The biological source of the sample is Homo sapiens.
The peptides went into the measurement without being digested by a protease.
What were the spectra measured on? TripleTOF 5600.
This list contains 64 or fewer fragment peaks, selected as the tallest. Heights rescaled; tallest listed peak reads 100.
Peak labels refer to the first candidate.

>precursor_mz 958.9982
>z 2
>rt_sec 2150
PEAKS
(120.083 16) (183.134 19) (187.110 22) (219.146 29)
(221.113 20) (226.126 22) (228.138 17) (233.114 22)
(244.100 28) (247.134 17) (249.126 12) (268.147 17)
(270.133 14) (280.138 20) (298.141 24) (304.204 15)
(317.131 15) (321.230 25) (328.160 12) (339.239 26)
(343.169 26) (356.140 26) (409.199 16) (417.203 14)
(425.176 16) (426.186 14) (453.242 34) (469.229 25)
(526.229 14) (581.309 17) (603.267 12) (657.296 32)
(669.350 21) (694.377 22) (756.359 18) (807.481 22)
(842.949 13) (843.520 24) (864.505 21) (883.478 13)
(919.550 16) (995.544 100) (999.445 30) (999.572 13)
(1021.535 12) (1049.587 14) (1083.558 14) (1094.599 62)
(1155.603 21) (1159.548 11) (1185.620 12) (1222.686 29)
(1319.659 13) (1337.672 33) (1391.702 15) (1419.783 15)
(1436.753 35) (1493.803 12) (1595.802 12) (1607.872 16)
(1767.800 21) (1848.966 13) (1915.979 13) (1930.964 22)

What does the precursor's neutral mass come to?
Evaluating 2 × (m/z − 1.00728) gives 1915.982 Da.

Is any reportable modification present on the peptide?
No reportable modification.

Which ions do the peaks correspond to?
immonium F at 120.083, y2 at 233.114, b3-H2O at 321.230, b3 at 339.239, internal VQD at 343.169, internal IPEE at 469.229, internal PEELGM at 657.296, b12²⁺ at 669.350, b6 at 694.377, b7 at 807.481, b15²⁺ at 842.949, b8 at 864.505, b16-H2O²⁺ at 883.478, b9 at 995.544, b10 at 1094.599, b11 at 1222.686, b12-H2O at 1319.659, b12 at 1337.672, b13-NH3 at 1419.783, b13 at 1436.753

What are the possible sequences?
KPIPEELGMVQDVTFVD (very high, 99%)

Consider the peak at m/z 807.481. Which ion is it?
The m/z 807.481 peak is b7, meaning the first 7 residues (KPIPEEL), charge 1+.

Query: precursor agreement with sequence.
With a calculated m/z of 958.9873, the error comes to +11.3 ppm.

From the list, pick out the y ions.
y2.